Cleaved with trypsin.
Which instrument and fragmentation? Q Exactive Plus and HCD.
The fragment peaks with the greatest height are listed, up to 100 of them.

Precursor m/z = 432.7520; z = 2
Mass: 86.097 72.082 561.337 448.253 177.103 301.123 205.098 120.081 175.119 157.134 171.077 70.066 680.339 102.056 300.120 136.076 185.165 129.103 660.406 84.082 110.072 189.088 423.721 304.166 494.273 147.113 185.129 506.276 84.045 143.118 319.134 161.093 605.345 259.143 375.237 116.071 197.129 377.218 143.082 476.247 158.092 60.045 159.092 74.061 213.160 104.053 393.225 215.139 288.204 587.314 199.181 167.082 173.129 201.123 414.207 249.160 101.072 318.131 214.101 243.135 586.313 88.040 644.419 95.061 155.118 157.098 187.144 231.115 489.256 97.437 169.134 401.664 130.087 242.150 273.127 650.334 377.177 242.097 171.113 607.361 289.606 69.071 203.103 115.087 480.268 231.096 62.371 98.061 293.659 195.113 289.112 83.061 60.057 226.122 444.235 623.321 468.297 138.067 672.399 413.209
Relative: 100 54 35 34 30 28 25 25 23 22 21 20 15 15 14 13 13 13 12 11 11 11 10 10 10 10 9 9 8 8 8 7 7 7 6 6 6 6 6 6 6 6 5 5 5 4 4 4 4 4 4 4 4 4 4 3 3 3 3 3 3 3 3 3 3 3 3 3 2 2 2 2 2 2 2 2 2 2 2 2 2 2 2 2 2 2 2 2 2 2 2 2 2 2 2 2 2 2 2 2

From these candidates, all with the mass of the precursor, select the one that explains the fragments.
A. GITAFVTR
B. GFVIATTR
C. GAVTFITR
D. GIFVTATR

Answer: B

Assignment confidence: very high, 99%
Assignments:
| m/z | ion |
|---|---|
| 175.119 | y1 |
| 377.218 | y3 |
| 448.253 | y4 |
| 561.337 | y5 |
| 660.406 | y6 |
| 205.098 | b2 |
| 304.166 | b3 |
| 158.092 | y1-NH3 |
| 259.143 | y2-NH3 |
| 177.103 | a2 |
| 157.134 | internal IA-CO |
| 185.129 | internal IA |
| 185.165 | internal VI-CO |
| 203.103 | internal TT |
| 213.160 | internal VI |
| 72.082 | Imm-V |
| 74.061 | Imm-T |
| 86.097 | Imm-L/I |
| 120.081 | Imm-F |